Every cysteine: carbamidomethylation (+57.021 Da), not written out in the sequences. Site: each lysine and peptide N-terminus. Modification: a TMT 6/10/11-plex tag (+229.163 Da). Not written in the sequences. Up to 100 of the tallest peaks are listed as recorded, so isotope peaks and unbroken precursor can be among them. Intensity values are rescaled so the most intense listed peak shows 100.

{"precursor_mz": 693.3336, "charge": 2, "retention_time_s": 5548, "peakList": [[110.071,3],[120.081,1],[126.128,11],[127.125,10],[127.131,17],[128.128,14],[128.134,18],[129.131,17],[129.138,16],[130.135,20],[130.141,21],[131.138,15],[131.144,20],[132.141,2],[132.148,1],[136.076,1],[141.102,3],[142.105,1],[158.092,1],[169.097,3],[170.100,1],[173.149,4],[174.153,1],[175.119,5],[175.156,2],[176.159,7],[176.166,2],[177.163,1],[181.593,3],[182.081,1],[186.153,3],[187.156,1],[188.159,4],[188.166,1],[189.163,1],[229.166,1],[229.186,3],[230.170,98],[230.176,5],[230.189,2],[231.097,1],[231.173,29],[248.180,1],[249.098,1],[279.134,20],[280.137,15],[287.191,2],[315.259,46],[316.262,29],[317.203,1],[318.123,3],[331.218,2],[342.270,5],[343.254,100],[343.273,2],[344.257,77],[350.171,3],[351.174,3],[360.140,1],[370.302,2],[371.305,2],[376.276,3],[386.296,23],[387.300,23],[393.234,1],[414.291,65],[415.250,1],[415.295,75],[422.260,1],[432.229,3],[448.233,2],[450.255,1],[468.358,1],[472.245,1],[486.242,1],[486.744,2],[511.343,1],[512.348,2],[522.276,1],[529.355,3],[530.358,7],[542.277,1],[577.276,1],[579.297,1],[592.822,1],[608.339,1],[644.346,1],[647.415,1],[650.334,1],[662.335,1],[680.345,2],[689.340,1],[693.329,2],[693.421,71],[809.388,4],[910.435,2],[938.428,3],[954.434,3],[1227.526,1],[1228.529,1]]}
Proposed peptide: SDFTEEICR
Conf.: high, 85%
Alternative assignments: nothing close
Theoretical neutral mass: 1384.6496 Da; Precursor mass error: +2.2 ppm; Share of listed intensity explained: 31%; Observed mass: 1384.653 Da; Termini: one end was not made by the enzyme; Order not fixed by the main ion series: I7-C8
Peak assignments: whole tag 230.170 | reporter 130.141 | reporter 131.144 | reporter 130.135 | reporter 128.134 | reporter 129.131 | reporter 127.131 | reporter 129.138 | reporter 131.138 | reporter 128.128 | reporter 126.128 | reporter 127.125 | y1+ 175.119 | b5+ 809.388 | b6+ 938.428 | b2+ 432.229 | y7+ 954.434 | y2-NH3+ 318.123 | parent++ 693.329 | b4+ 680.345 | y3+ 448.233 | a6+ 910.435 | reporter iso1 132.141 | y1-NH3+ 158.092 | b1+ 317.203 | reporter iso1 132.148 | imm. F 120.081 | y4+ 577.276 | b3+ 579.297 | b4-H2O+ 662.335

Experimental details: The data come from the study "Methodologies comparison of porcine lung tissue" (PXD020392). Source organism: Sus scrofa domesticus. Sample details: material: lung tissue; tmt mix: control and hydrogen sulfide inhalation lung samples; fraction: fraction 4. Proteins were subjected to digestion with trypsin. Instrument: Orbitrap Fusion Lumos; fragmentation: HCD.